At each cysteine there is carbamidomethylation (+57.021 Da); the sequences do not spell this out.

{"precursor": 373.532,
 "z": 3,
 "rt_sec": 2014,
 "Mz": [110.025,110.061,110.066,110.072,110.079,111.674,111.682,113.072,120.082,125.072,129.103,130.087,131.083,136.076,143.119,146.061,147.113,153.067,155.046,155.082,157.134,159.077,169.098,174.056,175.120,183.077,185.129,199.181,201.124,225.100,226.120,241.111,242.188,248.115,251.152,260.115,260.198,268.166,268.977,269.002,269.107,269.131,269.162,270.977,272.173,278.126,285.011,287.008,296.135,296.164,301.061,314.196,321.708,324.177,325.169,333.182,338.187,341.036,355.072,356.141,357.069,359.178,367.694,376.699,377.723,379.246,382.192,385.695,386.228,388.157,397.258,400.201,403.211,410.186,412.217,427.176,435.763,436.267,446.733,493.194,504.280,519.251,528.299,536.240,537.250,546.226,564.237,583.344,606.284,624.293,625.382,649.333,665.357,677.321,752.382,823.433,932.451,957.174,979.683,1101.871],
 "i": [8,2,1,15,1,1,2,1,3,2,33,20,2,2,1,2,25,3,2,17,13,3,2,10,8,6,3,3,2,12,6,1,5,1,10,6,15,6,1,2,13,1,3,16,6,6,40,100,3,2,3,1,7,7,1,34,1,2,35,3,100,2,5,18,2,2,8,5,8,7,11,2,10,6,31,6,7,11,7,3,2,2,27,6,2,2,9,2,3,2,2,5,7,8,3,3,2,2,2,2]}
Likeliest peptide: (-17.03)-QAIASHMHLK (firm, 99%)
Matched intensity: 36%
Bonds covered: 9 of 9
Protein match: Protein Wnt-3a (WNT3A, P56704)
Observed mass: 1117.574 Da
Stretches of unproven order: none
Labelled peaks: 147.113 y1, 260.198 y2, 397.258 y3, 528.299 y4, 665.357 y5, 333.182 y5++, 752.382 y6, 376.699 y6++, 823.433 y7, 412.217 y7++, 504.280 y9++, 183.077 b2, 296.164 b3, 129.103 y1-H2O, 130.087 y1-NH3, 242.188 y2-H2O, 379.246 y3-H2O, 367.694 y6-H2O++, 403.211 y7-H2O++, 155.082 a2, 268.166 a3, 278.126 internal ASH-H2O, 296.135 internal ASH, 356.141 internal SHM, 382.192 internal MHL, 427.176 internal ASHM, 519.251 internal HMHL, 110.072 immonium H

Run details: Organism: Homo sapiens. Proteins were subjected to digestion with trypsin. The fragments were produced by HCD.